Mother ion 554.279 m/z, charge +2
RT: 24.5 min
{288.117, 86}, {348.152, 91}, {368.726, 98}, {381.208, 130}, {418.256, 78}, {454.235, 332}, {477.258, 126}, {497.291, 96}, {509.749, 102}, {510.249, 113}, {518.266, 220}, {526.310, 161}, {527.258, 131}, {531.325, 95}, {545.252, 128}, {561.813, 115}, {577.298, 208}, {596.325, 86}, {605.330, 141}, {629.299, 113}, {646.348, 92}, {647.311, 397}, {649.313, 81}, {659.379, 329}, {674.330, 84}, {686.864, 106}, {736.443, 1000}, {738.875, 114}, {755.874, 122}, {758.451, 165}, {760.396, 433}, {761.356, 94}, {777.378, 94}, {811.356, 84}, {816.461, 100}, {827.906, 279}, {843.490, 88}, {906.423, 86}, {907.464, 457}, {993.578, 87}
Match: AEFLEHFSK (strong)
Modified residues: none; Share of listed intensity explained: 36%; Cleavages seen: 5 of 8; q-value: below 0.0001; Neutral mass: 1106.543 Da; Residues the ladder does not order: A1-E2, F7-K9
Matched peaks:
m/z 348.152: b3
m/z 381.208: y3
m/z 454.235: y7²⁺
m/z 509.749: y8-H2O²⁺
m/z 510.249: y8-H2O²⁺ isotope
m/z 518.266: y4
m/z 527.258: internal FLEH
m/z 629.299: y5-H2O
m/z 647.311: y5
m/z 760.396: y6
m/z 907.464: y7

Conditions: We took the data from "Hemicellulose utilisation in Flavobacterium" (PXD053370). The biological material was derived from Flavobacterium sp. F52. The sample: material: whole cells; medium: minimal A medium with glucose. The proteins had been digested by trypsin. Mass spectrometer used: Orbitrap Fusion.